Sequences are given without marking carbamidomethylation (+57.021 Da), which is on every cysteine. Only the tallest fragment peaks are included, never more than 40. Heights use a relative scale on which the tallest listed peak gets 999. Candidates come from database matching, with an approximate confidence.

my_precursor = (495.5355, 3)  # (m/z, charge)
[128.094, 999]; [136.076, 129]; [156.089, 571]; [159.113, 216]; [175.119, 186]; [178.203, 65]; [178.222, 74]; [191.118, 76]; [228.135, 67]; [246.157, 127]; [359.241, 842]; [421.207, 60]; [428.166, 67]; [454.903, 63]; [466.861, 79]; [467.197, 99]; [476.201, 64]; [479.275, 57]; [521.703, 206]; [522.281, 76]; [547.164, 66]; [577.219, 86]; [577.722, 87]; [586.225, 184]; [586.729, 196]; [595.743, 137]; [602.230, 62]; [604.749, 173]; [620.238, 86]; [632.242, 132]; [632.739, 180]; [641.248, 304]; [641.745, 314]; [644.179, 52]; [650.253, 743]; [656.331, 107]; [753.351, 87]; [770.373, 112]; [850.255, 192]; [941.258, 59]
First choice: SVQEFANCHLAR with an iron(III) ion in place of three protons (+52.911 Da) (unlocalised) (0.90)
Observed mass: 1483.585 Da
Peak labels: 159.11 -> a2, 175.12 -> y1, 246.16 -> y2, 359.24 -> y3, 421.21 -> y7^2, 479.28 -> y4-NH3, 656.33 -> y5, 753.35 -> y6-NH3, 770.37 -> y6

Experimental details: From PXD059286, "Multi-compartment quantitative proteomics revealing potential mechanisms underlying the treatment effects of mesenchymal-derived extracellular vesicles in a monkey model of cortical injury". Taxon: Macaca mulatta. Conditions of this sample: material: depleted plasma; health: cortical injury of primary motor cortex; time: 14 days after injury (before second infusion). Cleavage enzyme: trypsin. For these measurements the instrument was Orbitrap Fusion Lumos and fragmentation was done by HCD.